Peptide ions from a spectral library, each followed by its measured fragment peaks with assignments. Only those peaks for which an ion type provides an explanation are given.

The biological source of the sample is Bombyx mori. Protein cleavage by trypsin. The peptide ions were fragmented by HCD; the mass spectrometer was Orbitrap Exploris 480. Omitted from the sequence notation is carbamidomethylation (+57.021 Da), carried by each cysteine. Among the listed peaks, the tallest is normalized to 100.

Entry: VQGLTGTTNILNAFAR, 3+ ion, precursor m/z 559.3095
158.093	9	y1-NH3
171.113	9	int GL
175.119	37	y1
186.087	9	int QG
197.130	6	int LT-H2O
199.181	16	int IL-CO
200.140	11	a2
211.108	11	b2-NH3
215.139	6	int LT
216.098	10	int TN
227.177	7	int IL
228.135	31	b2
229.131	6	y2-NH3
246.157	8	y2
285.157	15	b3
299.173	7	int QGL
376.198	8	y3-NH3
393.226	16	y3
464.263	28	y4
561.283	12	y5-NH3
578.306	100	y5
639.349	7	b7-H2O
674.368	7	y6-NH3
691.391	96	y6
740.399	6	b8-H2O
758.404	5	b8
804.475	19	y7
854.437	9	b9-H2O
855.429	8	b9-NH3
872.449	12	b9
918.521	14	y8
985.529	5	b10
1019.572	6	y9
Match confidence: confident